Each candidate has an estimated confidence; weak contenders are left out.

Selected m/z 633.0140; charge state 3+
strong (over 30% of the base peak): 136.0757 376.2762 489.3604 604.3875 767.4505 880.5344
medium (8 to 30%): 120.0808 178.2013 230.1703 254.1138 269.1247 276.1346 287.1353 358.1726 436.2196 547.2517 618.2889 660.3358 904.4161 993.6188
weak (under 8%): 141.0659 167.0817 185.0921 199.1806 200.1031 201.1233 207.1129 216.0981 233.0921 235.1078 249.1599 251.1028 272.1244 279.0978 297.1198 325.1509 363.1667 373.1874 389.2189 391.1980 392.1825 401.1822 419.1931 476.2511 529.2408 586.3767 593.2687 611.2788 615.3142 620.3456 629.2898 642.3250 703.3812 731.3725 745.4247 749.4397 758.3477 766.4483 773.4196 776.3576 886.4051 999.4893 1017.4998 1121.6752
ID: ASQAPSSFQLLYDLK[+229.1629]
Est. probability: 0.99
Molecular formula: C84[13C]4H138N19[15N]O26; Error: +0.3 ppm; Cleavages seen: 10 of 14; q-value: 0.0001; Taxon: Mus musculus; Neutral mass: 1896.020 Da; Residues the ladder does not order: A1-Q3, P5-S7
Matched peaks: 376.2762 (y1), 489.3604 (y2), 604.3875 (y3), 767.4505 (y4), 880.5344 (y5), 993.6188 (y6), 1121.6752 (y7), 287.1353 (b3), 358.1726 (b4), 629.2898 (b7), 776.3576 (b8), 904.4161 (b9), 1017.4998 (b10), 586.3767 (y3-18), 749.4397 (y4-18), 141.0659 (b2-18), 269.1247 (b3-18), 611.2788 (b7-18), 758.3477 (b8-18), 886.4051 (b9-18), 999.4893 (b10-18), 167.0817 (internal-PS-18), 185.0921 (internal-PS), 200.1031 (internal-QA), 207.1129 (internal-SF-28), 216.0981 (internal-SQ), 235.1078 (internal-SF), 251.1028 (internal-YD-28), 254.1138 (internal-PSS-18), 272.1244 (internal-PSS), 276.1346 (internal-FQ), 279.0978 (internal-YD), 363.1667 (internal-SFQ), 389.2189 (internal-FQL), 392.1825 (internal-LYD), 419.1931 (internal-PSSF), 476.2511 (internal-SFQL), 547.2517 (internal-PSSFQ), 660.3358 (internal-PSSFQL), 120.0808 (imm F), 136.0757 (imm Y), 230.1703 (whole tag)

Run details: The specimen is from Mus musculus. Recorded for this sample: run type: fraction series; material: liver; genotype: Hlcs floxed; time: 24 h fasted; tmt mix: eGFP-injected control and iCre-injected Hlcs liver knockout; fraction: 5. Digestion: trypsin. Acquisition details: instrument Orbitrap Fusion Lumos, fragmentation HCD.